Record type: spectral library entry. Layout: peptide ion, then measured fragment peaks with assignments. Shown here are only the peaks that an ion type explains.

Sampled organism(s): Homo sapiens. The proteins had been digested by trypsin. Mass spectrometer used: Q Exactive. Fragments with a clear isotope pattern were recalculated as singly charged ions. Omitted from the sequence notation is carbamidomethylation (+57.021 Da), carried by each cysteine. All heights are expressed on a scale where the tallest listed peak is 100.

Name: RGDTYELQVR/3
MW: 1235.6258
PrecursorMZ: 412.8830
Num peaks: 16
136.077 100 imm Y
158.094 21 y1-NH3
175.120 54 y1
242.151 6 int(LQ)
274.189 11 y2
329.159 44 b3
385.222 10 y3-NH3
402.249 16 y3
430.207 41 b4
515.334 35 y4
565.276 22 a5
593.271 14 b5
626.366 10 y5-H2O
644.378 23 y5
694.320 19 a6
722.315 15 b6
Reliability: near certain

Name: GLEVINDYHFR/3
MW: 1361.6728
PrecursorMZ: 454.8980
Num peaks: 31
136.077 10 imm Y
143.119 100 a2
158.094 2 y1-NH3
171.114 23 b2
175.120 18 y1
185.166 10 int(VI-CO)
201.125 38 int(EV-CO)
211.109 5 int(EV-H2O)
213.161 3 int(VI)
229.120 9 int(EV)
230.080 4 int(ND)
230.129 7 y3++
273.137 3 int(YH-CO)
285.137 3 int(HF)
300.158 3 b3
301.131 8 int(YH)
305.163 3 y2-NH3
322.189 18 y2
343.163 4 int(IND)
416.157 2 int(DYH)
417.684 3 y6-NH3++
442.224 8 y3-NH3
459.249 17 y3
530.201 5 int(NDYH)
605.286 3 y4-NH3
622.314 46 y4
720.317 3 y5-NH3
737.342 17 y5
834.357 12 y6-NH3
851.384 54 y6
964.469 19 y7
Reliability: near certain

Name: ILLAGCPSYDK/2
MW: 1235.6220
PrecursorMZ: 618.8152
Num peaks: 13
129.103 100 y1-H2O
130.087 41 y1-NH3
133.044 12 imm C(cam)
136.077 57 imm Y
147.114 51 y1
199.182 81 a2
227.177 56 b2
242.152 17 int(LAG)
425.205 17 y3
463.183 21 int(PSYD)
609.292 74 y5
826.345 26 y7
897.391 32 y8
Reliability: near certain

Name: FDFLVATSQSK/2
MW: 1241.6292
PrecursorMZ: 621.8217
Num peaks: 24
120.082 100 imm F
129.103 6 y1-H2O
147.114 4 y1
171.114 3 int(VA)
173.094 3 int(AT)
185.166 3 int(LV-CO)
213.161 3 int(LV)
216.099 19 int(SQ)
233.166 12 int(FL-CO)
234.147 12 y2
235.109 18 a2
261.162 9 int(FL)
263.105 47 b2
344.196 5 y3-H2O
345.179 7 y3-NH3
376.187 5 int(DFL)
410.174 19 b3
449.238 15 y4
550.287 17 y5
603.316 4 y6-H2O
702.381 5 y7-H2O
720.394 28 y7
833.480 8 y8
980.545 3 y9
Reliability: near certain